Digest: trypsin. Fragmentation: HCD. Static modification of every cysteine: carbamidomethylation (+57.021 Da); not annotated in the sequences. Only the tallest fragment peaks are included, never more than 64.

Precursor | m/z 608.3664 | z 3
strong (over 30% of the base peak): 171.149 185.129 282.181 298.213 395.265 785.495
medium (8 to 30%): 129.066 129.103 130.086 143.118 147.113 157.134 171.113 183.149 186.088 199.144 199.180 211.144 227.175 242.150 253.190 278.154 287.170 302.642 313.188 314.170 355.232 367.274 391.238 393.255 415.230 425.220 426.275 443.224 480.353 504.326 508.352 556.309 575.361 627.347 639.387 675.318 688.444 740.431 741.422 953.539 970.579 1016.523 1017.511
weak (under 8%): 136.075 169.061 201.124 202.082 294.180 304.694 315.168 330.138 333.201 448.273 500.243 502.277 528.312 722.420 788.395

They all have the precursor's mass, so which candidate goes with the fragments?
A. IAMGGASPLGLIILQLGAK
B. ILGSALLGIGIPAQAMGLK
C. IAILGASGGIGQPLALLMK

C, namely IAILGASGGIGQPLALLMK. A count of matched b and y ions gives 2 for A, 2 for B and 12 for C.

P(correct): 99%
Fragment annotation: 129.066 int. GA; 129.103 y1-H2O; 130.086 y1-NH3; 143.118 int. LG-CO; 147.113 y1; 157.134 a2; 171.113 int. LG; 183.149 int. PL-CO; 185.129 b2; 186.088 int. GQ; 199.180 int. IL-CO; 202.082 int. SGG; 211.144 int. PL; 227.175 int. IL; 242.150 int. LGA; 278.154 y2; 282.181 int. PLA; 298.213 b3; 315.168 int. SGGI; 355.232 int. AILG; 391.238 y3; 393.255 y7++; 395.265 int. PLAL; 504.326 y4; 508.352 int. PLALL; 575.361 y5; 639.387 int. PLALLM; 688.444 y6; 722.420 b9-H2O; 740.431 b9; 785.495 y7; 970.579 y9